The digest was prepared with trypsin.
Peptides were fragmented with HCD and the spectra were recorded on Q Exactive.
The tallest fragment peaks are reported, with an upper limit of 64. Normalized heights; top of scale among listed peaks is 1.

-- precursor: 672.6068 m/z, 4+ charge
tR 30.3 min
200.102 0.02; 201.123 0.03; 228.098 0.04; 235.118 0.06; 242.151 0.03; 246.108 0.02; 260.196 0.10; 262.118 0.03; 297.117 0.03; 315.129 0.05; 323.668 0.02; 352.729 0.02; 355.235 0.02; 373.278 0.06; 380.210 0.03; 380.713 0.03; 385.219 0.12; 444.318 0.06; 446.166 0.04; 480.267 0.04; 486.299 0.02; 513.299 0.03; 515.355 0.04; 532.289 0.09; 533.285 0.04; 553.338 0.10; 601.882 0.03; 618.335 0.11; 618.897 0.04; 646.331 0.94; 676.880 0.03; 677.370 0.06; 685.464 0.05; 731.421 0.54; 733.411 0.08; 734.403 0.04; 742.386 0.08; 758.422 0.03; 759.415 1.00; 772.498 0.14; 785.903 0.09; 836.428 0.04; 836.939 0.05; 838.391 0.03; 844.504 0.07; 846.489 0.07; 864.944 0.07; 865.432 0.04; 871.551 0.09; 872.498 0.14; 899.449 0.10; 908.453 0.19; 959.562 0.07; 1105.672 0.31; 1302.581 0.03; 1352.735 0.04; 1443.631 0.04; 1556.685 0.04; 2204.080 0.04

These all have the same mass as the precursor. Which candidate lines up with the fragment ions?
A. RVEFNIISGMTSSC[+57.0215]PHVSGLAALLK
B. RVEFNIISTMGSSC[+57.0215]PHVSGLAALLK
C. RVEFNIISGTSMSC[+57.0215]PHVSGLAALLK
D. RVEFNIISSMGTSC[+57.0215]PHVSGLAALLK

Pick C, RVEFNIISGTSMSC[+57.0215]PHVSGLAALLK.

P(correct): 0.99
Ions assigned: 260.196 = y2, 373.278 = y3, 444.318 = y4, 515.355 = y5, 685.464 = y7, 772.498 = y8, 871.551 = y9, 1105.672 = y11, 553.338 = y11 2+, 1352.735 = y13, 676.880 = y13 2+, 742.386 = y14 2+, 785.903 = y15 2+, 836.428 = y16 2+, 864.944 = y17 2+, 908.453 = y18 2+, 385.219 = b3, 532.289 = b4, 646.331 = b5, 323.668 = b5 2+, 759.415 = b6, 380.210 = b6 2+, 872.498 = b7, 480.267 = b8 2+, 899.449 = y18-H2O 2+, 618.335 = a5, 731.421 = a6, 844.504 = a7, 201.123 = int(IS), 228.098 = int(SGT-H2O), 235.118 = int(PH), 242.151 = int(GLA), 246.108 = int(SGT), 262.118 = int(FN)